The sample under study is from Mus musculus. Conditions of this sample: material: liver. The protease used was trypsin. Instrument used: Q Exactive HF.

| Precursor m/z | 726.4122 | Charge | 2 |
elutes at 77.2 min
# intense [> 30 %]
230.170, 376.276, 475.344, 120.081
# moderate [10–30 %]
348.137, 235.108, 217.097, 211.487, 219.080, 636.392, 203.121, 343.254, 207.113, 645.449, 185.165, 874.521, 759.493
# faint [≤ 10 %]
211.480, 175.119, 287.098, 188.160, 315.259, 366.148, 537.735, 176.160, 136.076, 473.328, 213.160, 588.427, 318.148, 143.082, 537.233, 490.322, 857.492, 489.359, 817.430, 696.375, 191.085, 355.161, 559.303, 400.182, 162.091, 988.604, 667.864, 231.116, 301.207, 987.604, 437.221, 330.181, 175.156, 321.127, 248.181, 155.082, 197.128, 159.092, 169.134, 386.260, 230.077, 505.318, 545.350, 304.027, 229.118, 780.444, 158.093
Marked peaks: 120.081 = Imm-F, 185.165 = int. VI-CO, 191.085 = int. SM-CO, 203.121 = int. MV-CO, 207.113 = a(2), 213.160 = int. VI, 217.097 = b(2)-H2O, 219.080 = int. SM, 229.118 = int. ID, 230.077 = int. DN, 230.170 = cleaved tag, 231.116 = int. MV, 235.108 = b(2), 287.098 = int. DNG, 318.148 = int. SMV, 348.137 = b(3)-H2O, 366.148 = b(3), 376.276 = y(1), 400.182 = int. IDNG, 475.344 = y(2), 588.427 = y(3), 645.449 = y(4), 759.493 = y(5), 857.492 = y(6)-NH3, 874.521 = y(6), 987.604 = y(7), 988.604 = y(7)+i
Match: FSMVIDNGIVK[TMT6plex] (99%)
Formula: C63[13C]4H111N14[15N]O18S | Calculated mass: 1450.8057 Da | Error: +2.9 ppm | Matched intensity: 70% | From protein: Peroxiredoxin-5, mitochondrial (Prdx5, P99029) | Residues: 177-187 | Neutral mass: 1450.810 Da | Residues the ladder does not order: F1-S2